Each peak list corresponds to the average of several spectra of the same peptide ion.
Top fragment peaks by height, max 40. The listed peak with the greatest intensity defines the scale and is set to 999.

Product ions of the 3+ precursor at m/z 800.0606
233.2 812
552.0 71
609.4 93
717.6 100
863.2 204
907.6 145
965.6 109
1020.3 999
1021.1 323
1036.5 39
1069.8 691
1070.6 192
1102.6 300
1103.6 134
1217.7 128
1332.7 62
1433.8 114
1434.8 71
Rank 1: LFVGGISYQTDDHSLRDEFAK (90%)
Mods: none; Molecular formula: C107H160N28O35; Theoretical neutral mass: 2397.1601 Da; Backbone bonds with an ion: 6 of 20; Order not fixed by the main ion series: L1-F2, G4-S7, Y8-T10, H13-K21
Marked peaks:
ion	m/z
y9	1102.6
y9++	552.0
y10	1217.7
y11	1332.7
y14++	863.2
y18++	1020.3
y19++	1069.8
a2	233.2
y5 or y10++	609.4
y12++ or b13++	717.6
y8 or b9	965.6
y12 or b13	1433.8
y9 isotope	1103.6

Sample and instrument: The analysed material came from Zea mays. The method of fragmentation was HCD. Low-resolution MS/MS; allow 0.5 m/z on fragment masses.